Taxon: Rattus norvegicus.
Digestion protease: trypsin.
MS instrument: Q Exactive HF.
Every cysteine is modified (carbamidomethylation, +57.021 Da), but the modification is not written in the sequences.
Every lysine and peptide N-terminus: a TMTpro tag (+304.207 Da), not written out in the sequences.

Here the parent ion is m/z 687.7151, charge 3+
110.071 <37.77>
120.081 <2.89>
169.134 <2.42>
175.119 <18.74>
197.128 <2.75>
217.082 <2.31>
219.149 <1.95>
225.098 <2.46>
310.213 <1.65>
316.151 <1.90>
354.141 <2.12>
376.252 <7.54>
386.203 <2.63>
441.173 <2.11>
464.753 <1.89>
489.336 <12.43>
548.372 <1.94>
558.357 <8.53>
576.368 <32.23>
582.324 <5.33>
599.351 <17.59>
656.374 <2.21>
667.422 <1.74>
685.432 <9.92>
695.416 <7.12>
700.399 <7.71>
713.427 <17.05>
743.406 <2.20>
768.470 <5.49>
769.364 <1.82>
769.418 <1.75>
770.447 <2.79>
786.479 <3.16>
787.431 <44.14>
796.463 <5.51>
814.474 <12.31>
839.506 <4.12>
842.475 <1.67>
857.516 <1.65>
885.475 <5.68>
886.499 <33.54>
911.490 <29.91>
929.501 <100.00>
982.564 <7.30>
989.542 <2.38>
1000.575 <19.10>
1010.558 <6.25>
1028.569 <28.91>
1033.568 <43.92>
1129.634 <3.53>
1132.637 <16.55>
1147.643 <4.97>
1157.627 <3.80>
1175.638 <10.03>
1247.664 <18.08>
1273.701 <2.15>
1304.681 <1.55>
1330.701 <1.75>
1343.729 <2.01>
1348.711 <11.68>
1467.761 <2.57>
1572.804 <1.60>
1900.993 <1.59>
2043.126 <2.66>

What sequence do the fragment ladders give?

Charge 3+ and m/z 687.7151 put the neutral mass of the precursor at 2060.123 Da.

With water plus a proton (19.018) as the starting point, the y ladder from the C-terminus reads:
y1 175.119: +156.101 = R
y ion 599.351: +424.232 = a gap (residues unknown)
y ion 700.399: +101.048 = T
y ion 787.431: +87.032 = S
y ion 886.499: +99.068 = V
y ion 1033.568: +147.069 = F
y ion 1132.637: +99.069 = V
y ion 1247.664: +115.027 = D
y ion 1348.711: +101.047 = T
y ion 1572.804: +224.093 = a gap that fits H + S (order open)
Gap from the last y ion to MH+: 488.33 = a gap that fits A + L/I, after taking off the terminal +304.21 (order open)

b series from the N-terminal end, starting value H+ (1.007):
b1 376.252: +375.245 = A with the terminal +304.21
b2 489.336: +113.084 = L/I
b3 576.368: +87.032 = S
b4 713.427: +137.059 = H
b5 814.474: +101.047 = T
b6 929.501: +115.027 = D
b7 1028.569: +99.068 = V
b8 1175.638: +147.069 = F

Combined: ALSHTDVFVST[424.232]R. These steps give only the mass of each gap. I and L are not distinguished.

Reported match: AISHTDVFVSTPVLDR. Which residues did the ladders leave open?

PVLD weighs 424.232, for the gap of 424.232.
Whole peptide: calculated 2060.123 Da, measured 2060.123.

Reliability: 99%
Marked peaks: {"110.071": "immonium H", "120.081": "immonium F", "169.134": "int PV-CO", "175.119": "y1", "197.128": "int PV", "217.082": "int TD", "225.098": "int SH", "310.213": "int PVL", "316.151": "int TDV", "354.141": "int HTD", "376.252": "b1", "386.203": "y3-NH3", "441.173": "int SHTD", "489.336": "b2", "548.372": "a3", "558.357": "b3-H2O", "576.368": "b3", "582.324": "y5-NH3", "599.351": "y5", "685.432": "a4", "695.416": "b4-H2O", "700.399": "y6", "713.427": "b4", "769.418": "y7-H2O", "786.479": "a5", "787.431": "y7", "796.463": "b5-H2O", "814.474": "b5", "886.499": "y8", "911.490": "b6-H2O", "929.501": "b6", "1000.575": "a7", "1010.558": "b7-H2O", "1028.569": "b7", "1033.568": "y9", "1132.637": "y10", "1147.643": "a8", "1157.627": "b8-H2O", "1175.638": "b8", "1247.664": "y11", "1330.701": "y12-H2O", "1343.729": "b10-H2O", "1348.711": "y12", "1467.761": "y13-H2O", "1572.804": "y14"}